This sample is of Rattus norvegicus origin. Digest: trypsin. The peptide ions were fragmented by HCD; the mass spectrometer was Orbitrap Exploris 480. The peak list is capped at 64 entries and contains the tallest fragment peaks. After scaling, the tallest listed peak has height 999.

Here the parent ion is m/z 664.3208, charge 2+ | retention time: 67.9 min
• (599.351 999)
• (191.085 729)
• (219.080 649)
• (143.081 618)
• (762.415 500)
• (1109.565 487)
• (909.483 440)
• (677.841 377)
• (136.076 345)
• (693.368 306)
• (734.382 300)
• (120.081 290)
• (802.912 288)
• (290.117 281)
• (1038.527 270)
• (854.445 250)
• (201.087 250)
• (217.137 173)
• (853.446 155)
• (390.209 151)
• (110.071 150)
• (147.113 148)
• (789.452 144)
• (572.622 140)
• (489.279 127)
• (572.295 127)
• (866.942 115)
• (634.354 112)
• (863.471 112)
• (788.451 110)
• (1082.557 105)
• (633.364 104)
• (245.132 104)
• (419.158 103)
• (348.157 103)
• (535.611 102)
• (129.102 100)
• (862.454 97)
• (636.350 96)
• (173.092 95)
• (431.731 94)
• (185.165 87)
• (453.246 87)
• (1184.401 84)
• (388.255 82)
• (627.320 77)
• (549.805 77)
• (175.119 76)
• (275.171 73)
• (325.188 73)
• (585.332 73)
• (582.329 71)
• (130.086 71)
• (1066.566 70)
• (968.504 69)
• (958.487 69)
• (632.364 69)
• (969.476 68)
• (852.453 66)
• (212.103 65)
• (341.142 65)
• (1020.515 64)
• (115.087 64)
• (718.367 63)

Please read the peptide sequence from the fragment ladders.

At charge 2+, a precursor m/z of 664.3208 gives a neutral mass of 1326.627 Da.

y ions, from the C-terminus, starting at water plus a proton (19.018):
y1 147.113: +128.095 = K
y2 275.171: +128.058 = Q
y3 388.255: +113.084 = L/I
y5 599.351: +211.096 = a mass that would fit N + P
y6 762.415: +163.064 = Y
y7 909.483: +147.068 = F
y8 1038.527: +129.044 = E
y9 1109.565: +71.038 = A
Subtracting the last y ion from MH+: 218.07 = a mass that would fit A + M(+15.99), or M + S

b series, reading in from the N-terminus, initial value a proton (1.007):
b2 219.080: +218.073 = a mass that would fit A + M(+15.99), or M + S
b3 290.117: +71.037 = A
b4 419.158: +129.041 = E

Putting the steps together: (218.073 Da)AEFY(211.096 Da)LQK. This is not a full sequence. Any L could be I.

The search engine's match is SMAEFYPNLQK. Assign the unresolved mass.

SM weighs 218.073, for the gap of 218.073.
PN weighs 211.096, for the gap of 211.096.
The peptide's calculated mass is 1326.628 Da.

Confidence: 99%
Peak labels: imm. F at 120.081; y1-H2O at 129.102; y1-NH3 at 130.086; imm. Y at 136.076; y1 at 147.113; int AE-CO at 173.092; a2 at 191.085; int AE at 201.087; int PN at 212.103; b2 at 219.080; y2 at 275.171; b3 at 290.117; int PNL at 325.188; int AEF at 348.157; y3 at 388.255; b4 at 419.158; int PNLQ at 453.246; y5-NH3 at 582.329; y5 at 599.351; y6 at 762.415; y7 at 909.483; y8-H2O at 1020.515; y8 at 1038.527; y9 at 1109.565